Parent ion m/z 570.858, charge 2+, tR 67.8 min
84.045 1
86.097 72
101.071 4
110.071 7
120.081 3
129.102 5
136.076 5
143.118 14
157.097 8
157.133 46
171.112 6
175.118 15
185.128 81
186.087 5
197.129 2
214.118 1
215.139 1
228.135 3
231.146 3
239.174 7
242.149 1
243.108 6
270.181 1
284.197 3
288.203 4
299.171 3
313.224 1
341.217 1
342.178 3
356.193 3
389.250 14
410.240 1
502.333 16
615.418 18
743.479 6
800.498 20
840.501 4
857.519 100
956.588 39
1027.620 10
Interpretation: LAVGGQLLTIR, very high
Mods: none
Elemental formula: C51H93N15O14
Cleavages seen: 10 of 10
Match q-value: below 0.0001
Neutral mass: 1139.701 Da
Residues whose order the peaks leave open: none
Fragment assignments:
175.118 → y1
288.203 → y2
389.250 → y3
502.333 → y4
615.418 → y5
743.479 → y6
800.498 → y7
857.519 → y8
956.588 → y9
1027.620 → y10
185.128 → b2
284.197 → b3
341.217 → b4
157.133 → a2
313.224 → a4
129.102 → VG-CO internal
143.118 → AV-CO internal
157.097 → VG internal
171.112 → AV internal
186.087 → GQ internal
197.129 → LT-H2O internal
214.118 → VGG internal
215.139 → LT internal
228.135 → AVG internal
242.149 → QL internal
243.108 → GGQ internal
299.171 → GQL internal
342.178 → VGGQ internal
356.193 → GGQL internal
84.045 → Imm-Q-NH3
86.097 → Imm-L/I
101.071 → Imm-Q

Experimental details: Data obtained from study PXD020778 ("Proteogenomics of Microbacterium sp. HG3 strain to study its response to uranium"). The analysed material came from Microbacterium sp. Recorded for this sample: strain: HG3. Proteolytic enzyme: trypsin. Measured on Q Exactive HF.